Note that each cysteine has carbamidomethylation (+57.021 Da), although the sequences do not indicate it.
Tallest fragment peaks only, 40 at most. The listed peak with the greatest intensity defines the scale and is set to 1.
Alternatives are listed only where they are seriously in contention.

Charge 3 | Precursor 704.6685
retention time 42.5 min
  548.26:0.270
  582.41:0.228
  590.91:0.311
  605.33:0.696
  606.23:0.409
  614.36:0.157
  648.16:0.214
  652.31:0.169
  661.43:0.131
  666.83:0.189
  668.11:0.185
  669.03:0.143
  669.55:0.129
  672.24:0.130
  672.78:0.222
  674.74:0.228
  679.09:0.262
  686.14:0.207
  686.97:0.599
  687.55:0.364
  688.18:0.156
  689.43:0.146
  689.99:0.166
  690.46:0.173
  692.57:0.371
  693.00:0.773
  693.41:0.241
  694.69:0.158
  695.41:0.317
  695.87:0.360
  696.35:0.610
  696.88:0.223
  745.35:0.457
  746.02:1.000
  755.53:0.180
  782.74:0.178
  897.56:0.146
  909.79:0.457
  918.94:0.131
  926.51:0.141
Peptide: IYGGTELDDGAASGTVGGQTSR
Probability correct: 0.60
Alternative assignments: none in contention
Neutral mass: 2110.984 Da
Peaks accounted for: y5 = 548.26, y6 = 605.33, y15^2 = 689.99, b12^2 = 582.41, b15-H2O^2 = 695.87, b16-H2O^2 = 745.35

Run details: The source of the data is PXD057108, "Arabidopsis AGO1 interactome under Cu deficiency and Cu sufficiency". Source species: Arabidopsis thaliana. Recorded for this sample: strain: Col-0; material: seedlings; time: 12 days growth; extract: Strep-Tactin affinity purification of TST-AGO1 complexes. Proteins were proteolysed with trypsin. Mass spectrometer Orbitrap Fusion, fragmentation CID. Fragment m/z values are accurate only to about 0.5.